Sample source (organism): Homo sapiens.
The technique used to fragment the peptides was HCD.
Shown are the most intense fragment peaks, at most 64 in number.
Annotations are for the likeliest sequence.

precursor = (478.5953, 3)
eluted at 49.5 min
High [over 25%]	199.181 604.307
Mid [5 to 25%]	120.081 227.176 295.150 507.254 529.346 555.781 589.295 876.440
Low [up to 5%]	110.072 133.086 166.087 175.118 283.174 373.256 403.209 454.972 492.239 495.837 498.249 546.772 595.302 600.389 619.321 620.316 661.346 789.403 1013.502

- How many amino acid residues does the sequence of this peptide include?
  Residues: 12.

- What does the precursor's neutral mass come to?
  Multiplying (m/z − 1.00728) by 3 gives a neutral mass of 1432.764 Da.

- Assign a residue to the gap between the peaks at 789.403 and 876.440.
  The distance between the peaks is 87.037, which fits the residue mass of serine (S), 87.032.

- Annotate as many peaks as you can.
  * 175.118 = y1 +R
* 492.239 = y3 +WM
* 589.295 = y4 +P
* 295.150 = y4^2
* 789.403 = y6 +SL
* 876.440 = y7 +S
* 1013.502 = y8 +H
* 507.254 = y8^2
* 555.781 = y9^2 +P
* 604.307 = y10^2 +P
* 403.209 = y10^3
* 227.176 = b2 +LL
* 498.249 = y8-H2O^2
* 546.772 = y9-H2O^2
* 595.302 = y10-H2O^2
* 199.181 = a2
* 619.321 = internal-PPHSSL
* 110.072 = immonium H

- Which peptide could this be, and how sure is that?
  LLPPHSSLPWMR (99%)